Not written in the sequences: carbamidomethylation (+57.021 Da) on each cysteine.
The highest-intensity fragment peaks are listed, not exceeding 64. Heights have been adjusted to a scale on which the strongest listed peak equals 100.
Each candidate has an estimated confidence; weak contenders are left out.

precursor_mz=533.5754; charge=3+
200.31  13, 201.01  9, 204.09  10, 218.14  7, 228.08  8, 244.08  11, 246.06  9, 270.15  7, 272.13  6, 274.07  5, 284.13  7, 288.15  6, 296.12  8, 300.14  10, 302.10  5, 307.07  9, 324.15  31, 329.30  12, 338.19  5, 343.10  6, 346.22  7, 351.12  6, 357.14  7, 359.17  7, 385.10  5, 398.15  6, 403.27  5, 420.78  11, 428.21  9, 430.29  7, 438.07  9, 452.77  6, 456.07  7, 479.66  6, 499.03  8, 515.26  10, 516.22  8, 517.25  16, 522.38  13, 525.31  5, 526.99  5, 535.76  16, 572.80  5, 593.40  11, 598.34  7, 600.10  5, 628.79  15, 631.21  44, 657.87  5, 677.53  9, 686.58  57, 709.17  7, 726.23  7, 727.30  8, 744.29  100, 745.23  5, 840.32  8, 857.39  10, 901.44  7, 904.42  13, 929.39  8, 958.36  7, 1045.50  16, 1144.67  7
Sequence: NIDADTEMRDSFGK
Confidence: very high
Competing matches: none
PTMs: none | Formula: C65H103N19O26S | Intensity explained: 27% | Cleavages seen: 9 of 13 | Source protein: Flotillin-like protein FloA (floA, P54466) | Residues: 306-319
Ions assigned:
  204.09 y2
  228.08 b2
  324.15 y8 3+
  343.10 b3
  351.12 y3
  420.78 y7 2+
  438.07 y4
  535.76 y9 2+
  593.40 y10 2+
  628.79 y11 2+
  677.53 y12-H2O 2+
  686.58 y12 2+
  840.32 y7

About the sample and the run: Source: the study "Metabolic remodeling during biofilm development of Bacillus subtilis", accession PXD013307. Sample from Bacillus subtilis subsp. subtilis NCIB 3610 = ATCC 6051 = DSM 10. Sample conditions: strain: NCIB 3610; material: pellicle biofilm cells; time: 28 h. Digestion enzyme: trypsin. Fragmentation was carried out by HCD. Fragments were measured at unit resolution, so match them within 0.5 m/z.